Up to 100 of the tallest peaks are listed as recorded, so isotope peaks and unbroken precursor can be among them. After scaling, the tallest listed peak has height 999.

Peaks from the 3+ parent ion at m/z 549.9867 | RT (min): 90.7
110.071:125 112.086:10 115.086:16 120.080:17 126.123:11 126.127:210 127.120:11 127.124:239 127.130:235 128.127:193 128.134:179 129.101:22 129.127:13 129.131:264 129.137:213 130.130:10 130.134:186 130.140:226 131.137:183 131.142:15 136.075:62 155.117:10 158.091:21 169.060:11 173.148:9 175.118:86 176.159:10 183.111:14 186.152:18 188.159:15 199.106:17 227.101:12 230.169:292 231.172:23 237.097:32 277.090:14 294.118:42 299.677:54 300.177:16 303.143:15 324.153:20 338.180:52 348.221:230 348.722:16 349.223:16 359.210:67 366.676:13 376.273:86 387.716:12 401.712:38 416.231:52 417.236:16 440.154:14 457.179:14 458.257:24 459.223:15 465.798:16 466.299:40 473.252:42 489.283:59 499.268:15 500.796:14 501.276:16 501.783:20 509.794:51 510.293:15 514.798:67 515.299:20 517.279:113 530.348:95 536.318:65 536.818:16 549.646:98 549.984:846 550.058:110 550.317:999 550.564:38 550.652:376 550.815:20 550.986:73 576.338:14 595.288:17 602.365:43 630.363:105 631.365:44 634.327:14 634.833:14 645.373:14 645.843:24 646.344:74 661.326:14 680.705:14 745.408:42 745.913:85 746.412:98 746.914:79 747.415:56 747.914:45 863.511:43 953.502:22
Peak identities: parent+++ iso1 (550.317), parent+++ (549.984), parent+++ iso2 (550.652), tag ion (230.169), reporter (129.131), reporter (127.124), reporter (127.130), y3++ (348.221), reporter (130.140), reporter (129.137), reporter (126.127), reporter (128.127), reporter (130.134), reporter (131.137), reporter (128.134), b3+ (517.279), b4+ (630.363), y1+ (376.273), parent+++ iso3 (550.986), b1+ (359.210), Imm-Y (136.075), a3+ (489.283), b2+ (416.231), y6++ (509.794), b4+ iso1 (631.365), a4+ (602.365), tag ion iso1 (231.172), b7+ (953.502), internal-PPE (324.153), y6-NH3++ (501.276), b2+ iso1 (417.236), y3++ iso1 (348.722), b3-H2O+ (499.268), reporter (131.142), y6++ iso1 (510.293), y9++ (645.373), reporter (129.127), reporter (126.123), reporter (127.120), Imm-R-NH3 (112.086), reporter (130.130)
Sequences that fit:
1) (tmt)-EGTIPPEYRK(tmt) - 90%
Modified residues: a TMT 6/10/11-plex tag on the N-terminus and a TMT 6/10/11-plex tag on K10 | Mass error: -0.9 ppm | Intensity explained: 74% | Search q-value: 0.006 | Neutral mass: 1646.938 Da | Residues whose order the peaks leave open: P5-E7, Y8-R9

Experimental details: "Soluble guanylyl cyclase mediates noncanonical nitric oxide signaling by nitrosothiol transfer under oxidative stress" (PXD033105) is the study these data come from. Species in the dataset: Mus musculus and Rattus norvegicus. The proteins underwent trypsin digestion. Acquisition was done on Q Exactive HF.